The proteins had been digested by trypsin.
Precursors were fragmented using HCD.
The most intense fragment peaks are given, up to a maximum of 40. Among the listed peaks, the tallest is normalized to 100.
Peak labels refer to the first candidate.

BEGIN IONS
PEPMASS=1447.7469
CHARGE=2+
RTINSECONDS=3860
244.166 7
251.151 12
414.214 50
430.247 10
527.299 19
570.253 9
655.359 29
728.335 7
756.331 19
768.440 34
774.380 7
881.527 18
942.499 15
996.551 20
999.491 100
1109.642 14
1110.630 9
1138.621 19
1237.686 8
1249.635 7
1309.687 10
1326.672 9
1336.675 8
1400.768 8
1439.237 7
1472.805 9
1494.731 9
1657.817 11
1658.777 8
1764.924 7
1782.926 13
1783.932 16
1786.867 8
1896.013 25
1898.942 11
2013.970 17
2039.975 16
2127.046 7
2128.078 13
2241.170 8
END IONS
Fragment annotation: 244.166 y2, 251.151 internal-IH, 414.214 b3, 430.247 y3, 527.299 b4, 570.253 internal-PQSEQ, 655.359 b5, 756.331 internal-PQSEQW, 768.440 b6, 774.380 y6, 881.527 b7, 996.551 b8, 999.491 y8, 1109.642 b9, 1237.686 b10, 1249.635 y10, 1309.687 y22++, 1336.675 y11, 1400.768 b11, 1439.237 precursor-NH3++, 1494.731 y13, 1657.817 y14, 1764.924 b15-H2O, 1782.926 b15, 1783.932 b15 iso1, 1896.013 b16, 1898.942 y16, 2013.970 y17, 2127.046 y18
Match: YIHLQLIDIQYSASHIPQSEQWPK
Match probability: 0.99
Modifications: none
Formula: C134H200N34O38
Error: +1.0 ppm
Explained intensity: 81%
Measured neutral mass: 2893.479 Da